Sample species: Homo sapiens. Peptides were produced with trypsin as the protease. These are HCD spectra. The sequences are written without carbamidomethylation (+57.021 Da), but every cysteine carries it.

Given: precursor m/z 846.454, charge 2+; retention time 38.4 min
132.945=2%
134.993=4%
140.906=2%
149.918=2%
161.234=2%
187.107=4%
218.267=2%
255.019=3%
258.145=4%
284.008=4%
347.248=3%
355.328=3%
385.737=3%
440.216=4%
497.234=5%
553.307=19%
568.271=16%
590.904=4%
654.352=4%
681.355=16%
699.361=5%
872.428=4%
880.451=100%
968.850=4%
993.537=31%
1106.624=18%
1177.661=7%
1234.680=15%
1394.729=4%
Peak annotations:
y5 553.307
y6 +T 654.352
y8 +PQ[Deamidated] 880.451
y9 +L 993.537
y10 +L 1106.624
y11 +A 1177.661
y12 +G 1234.680
b2 +SV 187.107
b3 +A 258.145
b8 699.361
b5-H2O 440.216
b6-H2O 497.234
b7-H2O 568.271
b8-H2O 681.355
Candidate sequences:
#1 SVAAEGALLPQ[Deamidated]TPPSPR (confidence 99%)
Monoisotopic mass: 1690.8890 Da; Explained intensity: 84%; Protein match: Ras-specific guanine nucleotide-releasing factor RalGPS2 (RALGPS2, Q86X27); Species: Homo sapiens; Stretches of unproven order: S1-V2, A4-E5, P10-Q11, P13-R17